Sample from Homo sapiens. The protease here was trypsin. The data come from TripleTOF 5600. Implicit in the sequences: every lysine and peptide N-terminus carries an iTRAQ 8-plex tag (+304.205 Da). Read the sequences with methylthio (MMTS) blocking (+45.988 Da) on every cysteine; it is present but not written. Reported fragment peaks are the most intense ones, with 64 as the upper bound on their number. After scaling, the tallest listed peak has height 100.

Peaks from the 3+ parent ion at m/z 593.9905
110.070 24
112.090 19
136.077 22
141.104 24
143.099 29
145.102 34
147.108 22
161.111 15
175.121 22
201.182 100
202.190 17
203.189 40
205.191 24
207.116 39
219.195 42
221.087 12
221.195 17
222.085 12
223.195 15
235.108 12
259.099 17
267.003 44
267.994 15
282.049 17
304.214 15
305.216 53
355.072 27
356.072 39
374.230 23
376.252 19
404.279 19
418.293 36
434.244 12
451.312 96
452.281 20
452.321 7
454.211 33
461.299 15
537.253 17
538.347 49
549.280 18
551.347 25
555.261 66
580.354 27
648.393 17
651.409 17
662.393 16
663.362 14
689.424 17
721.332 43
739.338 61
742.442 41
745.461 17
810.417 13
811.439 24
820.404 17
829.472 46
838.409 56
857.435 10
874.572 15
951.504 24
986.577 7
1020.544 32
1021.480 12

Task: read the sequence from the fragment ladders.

The 3+ precursor at m/z 593.9905 corresponds to a neutral mass of 1778.950 Da.

y ladder as read from the C-terminus, with water plus a proton (19.018) as the base:
y1 451.312: +432.294 = K(+304.21)
y2 538.347: +87.035 = S
y4 742.442: +204.095 = a gap consistent with F + G
y5 829.472: +87.030 = S
The whole peptide (MH+) lies 950.48 above the last y ion, matching a gap that this step does not resolve

b series, read from the N-terminus, beginning at a proton (1.007):
b1 454.211: +453.204 = C(+45.99) with the terminal +304.21
b2 555.261: +101.050 = T
b4 739.338: +184.077 = a gap consistent with P + S
b5 838.409: +99.071 = V
b6 951.504: +113.095 = L/I

That gives CT[gap 184.077]VLS[gap 204.095]SK; these steps do not settle the rest. I and L are not distinguished.

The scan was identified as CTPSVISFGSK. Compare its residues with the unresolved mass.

PS accounts for the 184.077 gap (calc. 184.085).
FG accounts for the 204.095 gap (calc. 204.090).
Its calculated mass is 1778.952 Da, and the precursor gives 1778.950.

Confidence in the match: near certain, 99%
What each peak is:
451.31	y1
454.21	b1
537.25	b2-H2O
538.35	y2
555.26	b2
721.33	b4-H2O
739.34	b4
742.44	y4
810.42	a5
820.40	b5-H2O
829.47	y5
838.41	b5
951.50	b6